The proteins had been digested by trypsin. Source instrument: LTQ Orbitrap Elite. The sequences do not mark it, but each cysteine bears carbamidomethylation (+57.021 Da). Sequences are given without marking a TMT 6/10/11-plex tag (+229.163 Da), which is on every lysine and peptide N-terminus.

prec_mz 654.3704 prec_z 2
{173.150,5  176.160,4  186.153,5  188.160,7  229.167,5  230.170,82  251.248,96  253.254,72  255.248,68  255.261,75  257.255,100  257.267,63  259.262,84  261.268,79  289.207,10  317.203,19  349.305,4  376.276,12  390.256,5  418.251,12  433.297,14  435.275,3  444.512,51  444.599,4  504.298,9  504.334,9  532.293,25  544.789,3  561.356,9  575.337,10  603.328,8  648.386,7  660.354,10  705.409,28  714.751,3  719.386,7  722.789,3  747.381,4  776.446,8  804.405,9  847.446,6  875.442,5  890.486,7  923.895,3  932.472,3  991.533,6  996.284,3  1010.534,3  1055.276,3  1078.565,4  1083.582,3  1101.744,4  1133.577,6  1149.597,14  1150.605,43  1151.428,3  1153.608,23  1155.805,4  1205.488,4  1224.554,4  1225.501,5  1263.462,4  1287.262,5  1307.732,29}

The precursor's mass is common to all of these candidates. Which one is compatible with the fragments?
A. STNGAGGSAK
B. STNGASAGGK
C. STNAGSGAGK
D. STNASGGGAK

C. Matching the b and y ions to the spectrum gives 10 for A, 14 for B, 18 for C and 14 for D.

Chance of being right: 99%
Annotated peaks: 376.276 is y1, 433.297 is y2, 504.334 is y3, 561.356 is y4, 648.386 is y5, 705.409 is y6, 776.446 is y7, 890.486 is y8, 991.533 is y9, 317.203 is b1, 418.251 is b2, 532.293 is b3, 603.328 is b4, 660.354 is b5, 747.381 is b6, 804.405 is b7, 875.442 is b8, 932.472 is b9, 289.207 is a1, 390.256 is a2, 504.298 is a3, 575.337 is a4, 719.386 is a6, 847.446 is a8, 1307.732 is parent, 230.170 is whole tag